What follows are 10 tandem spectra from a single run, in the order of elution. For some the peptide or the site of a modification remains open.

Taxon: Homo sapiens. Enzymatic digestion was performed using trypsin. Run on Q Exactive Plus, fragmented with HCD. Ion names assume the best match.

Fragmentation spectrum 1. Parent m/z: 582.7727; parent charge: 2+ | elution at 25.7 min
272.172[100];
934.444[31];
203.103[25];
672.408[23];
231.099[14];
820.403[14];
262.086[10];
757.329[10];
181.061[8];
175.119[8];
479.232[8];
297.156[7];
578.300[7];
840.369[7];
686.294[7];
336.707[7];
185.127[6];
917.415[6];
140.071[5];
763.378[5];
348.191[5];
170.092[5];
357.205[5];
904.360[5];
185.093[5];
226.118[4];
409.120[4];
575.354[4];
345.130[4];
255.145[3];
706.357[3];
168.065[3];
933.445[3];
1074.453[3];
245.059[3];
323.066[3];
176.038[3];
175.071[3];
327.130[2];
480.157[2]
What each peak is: y1 (185.127), y2 (348.191), y3 (479.232), y4 (578.300), y5 (706.357), y6 (763.378), y7 (820.403), y8 (934.444), b2 (231.099), y8-NH3 (917.415), b3-H2O (327.130), a2 (203.103)
Candidate: TENGGQVMYR(+10.01)
Chance of being right: 99%
Also possible: none close

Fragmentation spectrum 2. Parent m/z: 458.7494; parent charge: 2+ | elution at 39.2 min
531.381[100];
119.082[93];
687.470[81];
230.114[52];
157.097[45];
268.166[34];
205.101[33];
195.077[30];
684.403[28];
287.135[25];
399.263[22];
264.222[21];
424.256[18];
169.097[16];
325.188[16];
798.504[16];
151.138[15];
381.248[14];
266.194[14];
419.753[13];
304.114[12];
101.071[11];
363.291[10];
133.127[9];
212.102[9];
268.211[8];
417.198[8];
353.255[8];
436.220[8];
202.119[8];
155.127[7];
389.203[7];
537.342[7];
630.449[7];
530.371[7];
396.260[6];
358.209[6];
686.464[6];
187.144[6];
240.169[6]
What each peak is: y1 (155.127), y2 (268.211), y6 (684.403), a2 (205.101)
Candidate: TMTSDILK(+8.01)
Chance of being right: 50%
Also possible: none close

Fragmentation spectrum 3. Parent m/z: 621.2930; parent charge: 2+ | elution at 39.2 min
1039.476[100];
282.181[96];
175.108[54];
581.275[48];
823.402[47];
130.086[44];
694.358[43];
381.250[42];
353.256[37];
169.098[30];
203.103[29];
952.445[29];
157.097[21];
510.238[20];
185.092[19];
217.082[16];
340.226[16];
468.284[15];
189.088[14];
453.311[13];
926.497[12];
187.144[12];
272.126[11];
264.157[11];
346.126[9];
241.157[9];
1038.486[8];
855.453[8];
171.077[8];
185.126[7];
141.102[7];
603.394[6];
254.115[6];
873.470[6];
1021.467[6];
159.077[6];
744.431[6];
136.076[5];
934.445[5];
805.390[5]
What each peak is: y1 (185.126), y2 (282.181), y3 (510.238), y4 (581.275), y5 (694.358), y6 (823.402), y7 (952.445), y8 (1039.476), b2 (203.103), y6-H2O (805.390), y8-H2O (1021.467), b2-H2O (185.092), b3-H2O (272.126), a2 (175.108), int TS-H2O (171.077), int TS (189.088), int SE (217.082), int SEE (346.126)
Candidate: TTSEELAC[+125.0477]PR[+10.0083]
Chance of being right: 90%
Also possible: none close

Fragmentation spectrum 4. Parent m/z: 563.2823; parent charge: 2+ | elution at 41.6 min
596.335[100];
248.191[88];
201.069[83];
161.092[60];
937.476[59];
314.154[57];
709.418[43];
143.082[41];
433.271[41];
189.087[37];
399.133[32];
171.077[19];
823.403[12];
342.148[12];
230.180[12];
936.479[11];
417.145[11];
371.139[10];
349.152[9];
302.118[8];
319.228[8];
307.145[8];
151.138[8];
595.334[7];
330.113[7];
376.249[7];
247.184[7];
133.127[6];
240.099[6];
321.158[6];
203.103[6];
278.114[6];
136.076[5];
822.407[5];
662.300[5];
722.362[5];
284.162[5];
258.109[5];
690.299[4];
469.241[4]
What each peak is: y1 (151.138), y2 (248.191), y3 (319.228), y4 (376.249), y5 (433.271), y6 (596.335), y7 (709.418), y8 (937.476), y8 2+ (469.241), b2 (189.087), b3 (417.145), y1-H2O (133.127), y2-H2O (230.180), b2-H2O (171.077), b3-H2O (399.133), a2 (161.092), int YGG (278.114), int TC[+125.0477]-CO (302.118), int C[+125.0477]I-CO (314.154), int TC[+125.0477] (330.113), int C[+125.0477]I (342.148), int YGGA (349.152), imm(Y) (136.076)
Candidate: STC[+125.0477]IYGGAPK[+4.0251]
Chance of being right: 90%
Also possible: none close

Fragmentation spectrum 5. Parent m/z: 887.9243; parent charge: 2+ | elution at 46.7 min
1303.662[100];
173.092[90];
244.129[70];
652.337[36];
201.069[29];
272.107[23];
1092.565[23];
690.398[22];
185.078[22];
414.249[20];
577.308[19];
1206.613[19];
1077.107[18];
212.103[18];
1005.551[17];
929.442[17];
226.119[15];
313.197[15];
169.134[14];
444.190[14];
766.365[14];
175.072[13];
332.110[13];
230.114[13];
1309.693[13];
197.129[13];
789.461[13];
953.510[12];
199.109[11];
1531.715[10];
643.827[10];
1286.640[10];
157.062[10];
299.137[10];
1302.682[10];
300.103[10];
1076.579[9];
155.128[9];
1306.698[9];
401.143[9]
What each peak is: y1 (155.128), y3 (313.197), y4 (414.249), y5 (577.308), y6 (690.398), y7 (789.461), y10 (1092.565), y11 (1206.613), y12 (1303.662), y12 2+ (652.337), y13 (1531.715), y13 2+ (766.365), b2 (173.092), b3 (244.129), y12-NH3 (1286.640), y12-NH3 2+ (643.827), b3-H2O (226.119), int SS-H2O (157.062), int SS (175.072), int PN (212.103), int AC[+125.0477]-CO (272.107), int PNS (299.137), int AC[+125.0477] (300.103)
Candidate: TAAC[+125.0477]PNSSEVLYTSAK[+8.0142]
Chance of being right: 90%
Also possible: none close

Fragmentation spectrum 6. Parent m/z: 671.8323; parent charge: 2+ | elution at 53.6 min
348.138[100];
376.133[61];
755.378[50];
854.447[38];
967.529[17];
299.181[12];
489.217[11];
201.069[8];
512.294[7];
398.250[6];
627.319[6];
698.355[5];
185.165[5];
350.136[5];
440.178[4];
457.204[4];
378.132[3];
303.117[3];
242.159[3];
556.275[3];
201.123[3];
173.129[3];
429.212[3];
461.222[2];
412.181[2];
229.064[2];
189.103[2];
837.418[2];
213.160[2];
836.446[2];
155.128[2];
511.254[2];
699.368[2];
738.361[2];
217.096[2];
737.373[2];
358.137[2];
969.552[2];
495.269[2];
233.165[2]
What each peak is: y1 (155.128), y2 (242.159), y3 (299.181), y4 (398.250), y5 (512.294), y6 (627.319), y7 (698.355), y8 (755.378), y9 (854.447), y10 (967.529), b2 (376.133), b3 (489.217), y5-NH3 (495.269), y8-H2O (737.373), y9-NH3 (837.418), a1 (201.069), a2 (348.138), a3 (461.222), int IV-CO (185.165), int IV (213.160), int GADN (358.137)
Candidate: C[+125.0477]FIVGADNVGSK[+8.0142]
Chance of being right: 90%
Also possible: none close

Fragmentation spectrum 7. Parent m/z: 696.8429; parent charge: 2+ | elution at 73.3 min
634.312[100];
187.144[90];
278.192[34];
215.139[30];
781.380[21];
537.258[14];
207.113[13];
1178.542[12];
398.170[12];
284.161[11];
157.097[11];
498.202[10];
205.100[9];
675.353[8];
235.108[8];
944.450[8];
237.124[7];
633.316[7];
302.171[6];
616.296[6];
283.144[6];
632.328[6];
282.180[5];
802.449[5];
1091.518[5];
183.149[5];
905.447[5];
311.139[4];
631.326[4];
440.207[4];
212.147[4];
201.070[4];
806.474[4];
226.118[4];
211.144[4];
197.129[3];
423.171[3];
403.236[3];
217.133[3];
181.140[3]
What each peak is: y2 (212.147), y3 (440.207), y4 (537.258), y5 (634.312), y6 (781.380), y7 (944.450), y8 (1091.518), y9 (1178.542), b2 (215.139), b3 (302.171), b2-H2O (197.129), b3-H2O (284.161), a2 (187.144), int SF-CO (207.113), int SF (235.108), int FY-CO (283.144), int FY (311.139), int SFY (398.170), int PPC[+125.0477] (423.171)
Candidate: TLSFYFPPC[+125.0477]GK[+8.0142]
Chance of being right: 90%
Also possible: none close

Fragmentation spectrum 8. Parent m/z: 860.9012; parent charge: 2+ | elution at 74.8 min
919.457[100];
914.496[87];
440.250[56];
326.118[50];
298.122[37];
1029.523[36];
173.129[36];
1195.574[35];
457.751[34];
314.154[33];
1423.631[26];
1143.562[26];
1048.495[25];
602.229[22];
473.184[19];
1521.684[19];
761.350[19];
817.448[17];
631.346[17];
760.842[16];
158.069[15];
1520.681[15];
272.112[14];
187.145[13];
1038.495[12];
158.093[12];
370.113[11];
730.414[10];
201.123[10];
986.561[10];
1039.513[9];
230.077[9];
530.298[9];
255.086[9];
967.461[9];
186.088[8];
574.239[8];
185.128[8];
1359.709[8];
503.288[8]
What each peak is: y1 (185.128), y4 (530.298), y7 (919.457), y8 (1048.495), y9 (1195.574), y10 (1423.631), y11 (1520.681), y11 2+ (760.842), b2 (201.123), a2 (173.129), int PC[+125.0477]F (473.184), int PC[+125.0477]FE (602.229), y11 2+ isotope (761.350), y11 isotope (1521.684)
Candidate: SLPC[+125.0477]FEPYEFTPR[+10.0083]
Chance of being right: 90%
Also possible: none close

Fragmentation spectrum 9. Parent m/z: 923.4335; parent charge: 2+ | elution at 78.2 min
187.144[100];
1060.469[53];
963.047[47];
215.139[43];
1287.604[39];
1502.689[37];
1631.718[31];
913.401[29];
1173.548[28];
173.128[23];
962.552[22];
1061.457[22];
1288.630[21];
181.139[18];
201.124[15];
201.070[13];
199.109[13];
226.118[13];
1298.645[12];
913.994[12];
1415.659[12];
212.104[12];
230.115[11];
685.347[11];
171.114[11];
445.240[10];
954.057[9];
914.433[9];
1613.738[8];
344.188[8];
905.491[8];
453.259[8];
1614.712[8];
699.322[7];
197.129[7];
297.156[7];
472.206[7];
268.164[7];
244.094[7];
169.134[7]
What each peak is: y1 (181.139), y4 (685.347), y5 (913.401), y6 (1060.469), y7 (1173.548), y8 (1287.604), y9 (1415.659), y11 (1631.718), b2 (215.139), b3 (344.188), b11 (1502.689), y11-H2O (1613.738), y11-NH3 (1614.712), b2-H2O (197.129), a2 (187.144), prec-H2O 2+ (914.433)
Candidate: TLESQNLFC[+125.0477]C[+125.0477]LYR[+6.0201]
Chance of being right: 90%
Also possible: none close

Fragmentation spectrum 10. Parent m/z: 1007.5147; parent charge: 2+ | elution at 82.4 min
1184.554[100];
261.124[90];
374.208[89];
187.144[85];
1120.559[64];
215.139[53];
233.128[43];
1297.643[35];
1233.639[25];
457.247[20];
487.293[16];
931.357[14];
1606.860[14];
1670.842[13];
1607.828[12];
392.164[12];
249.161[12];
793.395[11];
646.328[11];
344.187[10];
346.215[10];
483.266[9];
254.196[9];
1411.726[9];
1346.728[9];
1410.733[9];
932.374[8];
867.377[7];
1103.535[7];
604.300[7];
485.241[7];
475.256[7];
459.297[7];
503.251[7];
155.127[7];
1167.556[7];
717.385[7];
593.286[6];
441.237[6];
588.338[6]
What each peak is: y1 (155.127), y2 (254.196), y4 (483.266), y5 (646.328), y6 (793.395), y9 (1184.554), y10 (1297.643), y11 (1410.733), y13 (1670.842), b2 (215.139), b3 (344.187), b4 (441.237), b5 (604.300), b6 (717.385), y9-CH4SO (1120.559), y10-CH4SO (1233.639), y11-CH4SO (1346.728), a2 (187.144), int PY-CO (233.128), int PY (261.124), int PYI (374.208), int PFM(+15.99) (392.164), int PYIL (487.293), int LEPY (503.251), y11 isotope (1411.726)
Candidate: TLEPYILPFM(+15.99)FYNDVK(+8.01)
Chance of being right: 99%
Also possible: none close